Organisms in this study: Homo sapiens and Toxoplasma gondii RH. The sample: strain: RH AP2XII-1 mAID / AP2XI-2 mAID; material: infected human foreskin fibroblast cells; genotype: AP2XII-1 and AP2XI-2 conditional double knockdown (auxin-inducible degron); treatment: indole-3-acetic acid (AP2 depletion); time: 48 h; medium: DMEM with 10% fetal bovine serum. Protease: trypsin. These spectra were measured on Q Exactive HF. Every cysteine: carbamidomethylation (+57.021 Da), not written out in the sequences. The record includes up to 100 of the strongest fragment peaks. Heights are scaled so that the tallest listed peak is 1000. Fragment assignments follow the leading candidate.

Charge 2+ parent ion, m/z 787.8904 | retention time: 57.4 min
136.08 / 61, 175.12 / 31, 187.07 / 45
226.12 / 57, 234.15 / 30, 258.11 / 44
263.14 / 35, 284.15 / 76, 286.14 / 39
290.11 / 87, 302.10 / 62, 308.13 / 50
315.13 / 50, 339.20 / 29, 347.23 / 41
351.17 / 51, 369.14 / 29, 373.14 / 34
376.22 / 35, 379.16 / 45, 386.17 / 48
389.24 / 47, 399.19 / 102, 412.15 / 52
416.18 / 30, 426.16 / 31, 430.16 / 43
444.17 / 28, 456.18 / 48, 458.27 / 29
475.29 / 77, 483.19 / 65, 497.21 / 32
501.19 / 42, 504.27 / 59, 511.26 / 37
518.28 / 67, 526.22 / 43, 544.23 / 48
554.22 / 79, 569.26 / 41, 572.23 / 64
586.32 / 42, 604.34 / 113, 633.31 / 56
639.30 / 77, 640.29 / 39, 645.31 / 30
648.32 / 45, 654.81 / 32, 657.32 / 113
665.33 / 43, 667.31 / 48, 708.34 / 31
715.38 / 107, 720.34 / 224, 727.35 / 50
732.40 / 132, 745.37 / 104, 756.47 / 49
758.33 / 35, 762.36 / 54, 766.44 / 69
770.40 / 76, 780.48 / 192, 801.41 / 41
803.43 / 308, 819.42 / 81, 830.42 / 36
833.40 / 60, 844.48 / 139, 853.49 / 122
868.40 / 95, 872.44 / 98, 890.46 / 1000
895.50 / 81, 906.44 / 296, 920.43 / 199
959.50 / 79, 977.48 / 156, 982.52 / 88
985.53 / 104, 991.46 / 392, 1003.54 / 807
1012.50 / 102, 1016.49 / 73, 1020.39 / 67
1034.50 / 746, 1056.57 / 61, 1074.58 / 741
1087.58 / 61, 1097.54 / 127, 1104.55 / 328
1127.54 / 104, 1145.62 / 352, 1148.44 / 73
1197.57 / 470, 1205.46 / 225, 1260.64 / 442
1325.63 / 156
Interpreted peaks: 234.15: y2 +SK | 347.23: y3 +L | 475.29: y4 +Q | 604.34: y5 +E | 732.40: y6 +Q | 803.43: y7 +A | 890.46: y8 +S | 1003.54: y9 +L | 1074.58: y10 +A | 1145.62: y11 +A | 1260.64: y12 +D | 315.13: b4 | 430.16: b5 +D | 501.19: b6 +A | 572.23: b7 +A | 586.32: y5-H2O | 985.53: y9-H2O | 1056.57: y10-H2O | 412.15: b5-H2O | 483.19: b6-H2O | 554.22: b7-H2O | 667.31: b8-H2O | 544.23: a7 | 258.11: int AGE | 302.10: int GED | 373.14: int AGED | 386.17: int QEQ | 416.18: int SAQE
Possible peptides: {"GAGEDAALSAQEQLSK": 0.99}
Elemental formula: C64H107N19O27; Precursor error: +5.0 ppm; Explained intensity: 41%; Cleavages seen: 11 of 15; Observed mass: 1573.766 Da; Order taken from the database: G1-E4, S15-K16
Looks chimeric with: YSGAYGASVSDEELK [z=2] - 308.13: b3 | 379.16: b4 | 389.24: y3 | 518.28: y4 | 633.31: y5 | 720.34: y6 | 906.44: y8 | 977.48: y9 | 1034.50: y10 | 1197.57: y11 | 1325.63: y13